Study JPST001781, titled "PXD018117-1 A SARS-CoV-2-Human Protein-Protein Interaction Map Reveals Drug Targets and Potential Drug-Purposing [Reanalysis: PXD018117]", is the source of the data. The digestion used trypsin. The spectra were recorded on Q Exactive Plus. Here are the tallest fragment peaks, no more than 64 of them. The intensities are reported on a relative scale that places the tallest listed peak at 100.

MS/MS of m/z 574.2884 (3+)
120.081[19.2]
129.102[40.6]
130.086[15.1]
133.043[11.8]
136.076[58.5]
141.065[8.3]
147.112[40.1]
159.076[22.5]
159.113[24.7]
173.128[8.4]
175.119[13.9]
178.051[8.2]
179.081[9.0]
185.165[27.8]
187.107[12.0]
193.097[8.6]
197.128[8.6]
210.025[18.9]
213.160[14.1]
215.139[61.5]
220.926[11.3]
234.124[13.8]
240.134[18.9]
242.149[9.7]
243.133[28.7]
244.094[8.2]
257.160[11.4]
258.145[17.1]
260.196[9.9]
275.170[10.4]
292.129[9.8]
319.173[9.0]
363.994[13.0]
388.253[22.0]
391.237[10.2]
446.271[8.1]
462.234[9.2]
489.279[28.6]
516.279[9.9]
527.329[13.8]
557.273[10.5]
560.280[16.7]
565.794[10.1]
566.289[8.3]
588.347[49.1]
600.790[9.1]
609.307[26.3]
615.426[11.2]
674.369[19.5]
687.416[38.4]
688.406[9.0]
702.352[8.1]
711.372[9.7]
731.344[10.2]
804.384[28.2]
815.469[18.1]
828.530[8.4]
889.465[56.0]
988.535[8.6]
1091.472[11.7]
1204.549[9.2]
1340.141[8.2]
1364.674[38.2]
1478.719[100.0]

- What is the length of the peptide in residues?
  Peptide length = 14 residues.

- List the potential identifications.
  LENFSDQDRIDLQK (prob. 99%)

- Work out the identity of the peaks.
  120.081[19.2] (imm(F))
129.102[40.6] (y1-H2O+)
130.086[15.1] (y1-NH3+)
133.043[11.8] (unknown)
136.076[58.5] (unknown)
141.065[8.3] (unknown)
147.112[40.1] (y1+)
159.076[22.5] (unknown)
159.113[24.7] (unknown)
173.128[8.4] (unknown)
175.119[13.9] (unknown)
178.051[8.2] (unknown)
179.081[9.0] (unknown)
185.165[27.8] (unknown)
187.107[12.0] (unknown)
193.097[8.6] (unknown)
197.128[8.6] (unknown)
210.025[18.9] (unknown)
213.160[14.1] (unknown)
215.139[61.5] (a2+)
220.926[11.3] (unknown)
234.124[13.8] (unknown)
240.134[18.9] (unknown)
242.149[9.7] (unknown)
243.133[28.7] (b2+)
244.094[8.2] (unknown)
257.160[11.4] (y2-H2O+)
258.145[17.1] (y2-NH3+)
260.196[9.9] (unknown)
275.170[10.4] (y2+)
292.129[9.8] (unknown)
319.173[9.0] (unknown)
363.994[13.0] (unknown)
388.253[22.0] (y3+)
391.237[10.2] (unknown)
446.271[8.1] (unknown)
462.234[9.2] (unknown)
489.279[28.6] (unknown)
516.279[9.9] (unknown)
527.329[13.8] (unknown)
557.273[10.5] (y9-NH3++)
560.280[16.7] (unknown)
565.794[10.1] (y9++)
566.289[8.3] (unknown)
588.347[49.1] (unknown)
600.790[9.1] (b10-H2O++)
609.307[26.3] (y10++)
615.426[11.2] (unknown)
674.369[19.5] (unknown)
687.416[38.4] (unknown)
688.406[9.0] (unknown)
702.352[8.1] (unknown)
711.372[9.7] (unknown)
731.344[10.2] (y12-NH3++)
804.384[28.2] (y13++)
815.469[18.1] (unknown)
828.530[8.4] (unknown)
889.465[56.0] (unknown)
988.535[8.6] (unknown)
1091.472[11.7] (unknown)
1204.549[9.2] (unknown)
1340.141[8.2] (unknown)
1364.674[38.2] (y11+)
1478.719[100.0] (y12+)

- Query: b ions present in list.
  b2.

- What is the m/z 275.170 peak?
  For m/z 275.170, the assignment is y2+: the last 2 residues (QK), charge 1+.